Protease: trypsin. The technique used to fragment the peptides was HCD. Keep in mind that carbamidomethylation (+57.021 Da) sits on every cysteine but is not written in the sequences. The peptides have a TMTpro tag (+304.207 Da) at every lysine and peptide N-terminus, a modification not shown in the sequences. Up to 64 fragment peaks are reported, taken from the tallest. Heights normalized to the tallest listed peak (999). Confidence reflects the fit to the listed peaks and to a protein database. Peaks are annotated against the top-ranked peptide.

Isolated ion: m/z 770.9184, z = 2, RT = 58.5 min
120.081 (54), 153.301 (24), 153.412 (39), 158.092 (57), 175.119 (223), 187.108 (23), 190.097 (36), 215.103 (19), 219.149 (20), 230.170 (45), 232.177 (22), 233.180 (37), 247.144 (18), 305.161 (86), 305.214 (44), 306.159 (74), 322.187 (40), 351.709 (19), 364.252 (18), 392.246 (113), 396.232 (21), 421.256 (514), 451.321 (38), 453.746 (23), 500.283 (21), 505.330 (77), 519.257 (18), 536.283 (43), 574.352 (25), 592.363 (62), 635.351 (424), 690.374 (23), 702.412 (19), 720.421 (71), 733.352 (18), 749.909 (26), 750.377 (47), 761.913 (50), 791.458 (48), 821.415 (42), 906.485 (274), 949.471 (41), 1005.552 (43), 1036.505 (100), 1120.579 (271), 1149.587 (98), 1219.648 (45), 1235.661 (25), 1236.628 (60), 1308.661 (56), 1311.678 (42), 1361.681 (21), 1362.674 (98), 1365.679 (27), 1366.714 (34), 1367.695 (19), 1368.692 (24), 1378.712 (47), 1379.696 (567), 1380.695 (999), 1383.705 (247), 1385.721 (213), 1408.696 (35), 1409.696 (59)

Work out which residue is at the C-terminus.
R = arginine.

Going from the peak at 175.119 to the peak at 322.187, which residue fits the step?
The spacing of 147.068 matches phenylalanine (F), whose residue mass is 147.068.

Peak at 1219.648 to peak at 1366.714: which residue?
The two peaks differ by 147.066; this matches phenylalanine (F), residue mass 147.068.

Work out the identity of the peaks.
y1 (175.119) | y2 (322.187) | y3 (421.256) | y4 (536.283) | y5 (635.351) | y6 (750.377) | y7 (821.415) | y8 (949.471) | y9 (1036.505) | y10 (1149.587) | b1 (392.246) | b2 (505.330) | b3 (592.363) | b4 (720.421) | b5 (791.458) | b6 (906.485) | b7 (1005.552) | b8 (1120.579) | b9 (1219.648) | b10 (1366.714) | y1-NH3 (158.092) | y2-NH3 (305.161) | y4-NH3 (519.257) | y6-NH3 (733.352) | b3-H2O (574.352) | b4-H2O (702.412) | a1 (364.252) | precursor-H2O^2 (761.913) | int. DV-CO (187.108) | int. DV (215.103) | int. VF-CO (219.149) | int. VF (247.144) | Imm-F (120.081) | intact tag (305.214)

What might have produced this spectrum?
{"SLSQADVDVFR": "almost certain"}